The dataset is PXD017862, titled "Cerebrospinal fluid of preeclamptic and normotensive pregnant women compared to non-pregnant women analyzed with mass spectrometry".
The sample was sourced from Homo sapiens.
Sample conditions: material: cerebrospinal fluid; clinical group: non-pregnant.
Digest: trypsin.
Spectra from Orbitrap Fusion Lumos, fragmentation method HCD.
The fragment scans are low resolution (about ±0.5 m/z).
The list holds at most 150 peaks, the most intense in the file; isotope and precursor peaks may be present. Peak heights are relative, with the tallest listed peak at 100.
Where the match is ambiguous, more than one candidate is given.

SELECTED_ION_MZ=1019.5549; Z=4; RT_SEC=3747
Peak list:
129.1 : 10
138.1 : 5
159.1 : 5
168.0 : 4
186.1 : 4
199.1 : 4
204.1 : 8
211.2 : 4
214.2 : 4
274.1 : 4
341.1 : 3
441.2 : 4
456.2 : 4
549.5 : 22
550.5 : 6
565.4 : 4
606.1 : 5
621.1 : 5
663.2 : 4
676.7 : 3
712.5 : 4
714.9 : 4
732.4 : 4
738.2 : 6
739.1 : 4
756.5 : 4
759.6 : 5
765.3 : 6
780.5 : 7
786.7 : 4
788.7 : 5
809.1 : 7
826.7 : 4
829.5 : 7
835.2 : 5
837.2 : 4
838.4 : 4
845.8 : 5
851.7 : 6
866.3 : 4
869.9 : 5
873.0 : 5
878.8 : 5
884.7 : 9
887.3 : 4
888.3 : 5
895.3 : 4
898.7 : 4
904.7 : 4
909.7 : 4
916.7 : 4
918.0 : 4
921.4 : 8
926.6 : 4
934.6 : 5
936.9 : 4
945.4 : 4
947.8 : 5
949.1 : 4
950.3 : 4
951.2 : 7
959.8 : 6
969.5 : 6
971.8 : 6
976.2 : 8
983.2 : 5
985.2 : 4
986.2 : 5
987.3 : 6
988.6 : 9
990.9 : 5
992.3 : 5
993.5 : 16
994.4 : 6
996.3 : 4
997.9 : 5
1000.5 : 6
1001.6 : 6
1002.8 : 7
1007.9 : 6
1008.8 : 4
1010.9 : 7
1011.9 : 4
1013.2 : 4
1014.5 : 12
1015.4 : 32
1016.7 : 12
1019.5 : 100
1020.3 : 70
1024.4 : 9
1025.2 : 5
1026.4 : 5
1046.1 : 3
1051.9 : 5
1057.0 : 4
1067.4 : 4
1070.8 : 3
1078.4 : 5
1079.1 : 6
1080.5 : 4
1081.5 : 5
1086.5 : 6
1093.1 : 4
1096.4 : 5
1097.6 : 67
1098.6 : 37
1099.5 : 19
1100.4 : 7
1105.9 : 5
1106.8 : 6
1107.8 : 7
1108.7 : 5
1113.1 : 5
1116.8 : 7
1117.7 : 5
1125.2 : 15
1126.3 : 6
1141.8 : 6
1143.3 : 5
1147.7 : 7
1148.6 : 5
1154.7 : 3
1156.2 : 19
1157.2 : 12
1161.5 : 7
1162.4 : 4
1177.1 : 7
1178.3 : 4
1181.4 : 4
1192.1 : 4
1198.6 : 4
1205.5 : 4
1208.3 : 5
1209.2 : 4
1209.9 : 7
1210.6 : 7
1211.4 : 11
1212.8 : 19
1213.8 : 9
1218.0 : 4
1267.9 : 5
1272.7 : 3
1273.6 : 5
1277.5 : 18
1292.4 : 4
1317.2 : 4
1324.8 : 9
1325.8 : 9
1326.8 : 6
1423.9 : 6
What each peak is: 1000.5 y8, 1097.6 y9, 549.5 y9++, 1210.6 y10, 1324.8 y11, 1423.9 y12, 1024.4 y18++, 1116.8 y20++, 1086.5 b10, 1272.7 b11, 829.5 b15++, 1014.5 b19++, 1106.8 b21++, 738.2 b21+++, 1156.2 b22++, 1212.8 b23++, 851.7 b24+++, 884.7 b25+++, 993.5 b28+++, 129.1 y1-H2O, 159.1 imm. W, 1098.6 y9 isotope
What it could be:
  VTGWGNLKETWTANVGKGQPSVLQVVNLPIVERPVC[+57.0215]K with an M+1 precursor, probability 0.70
  VTGWGNLKETWTANVGKGQPSVLQ[+0.9840]VVNLPIVERPVC[+57.0215]K, probability 0.15
  none of these, probability 0.15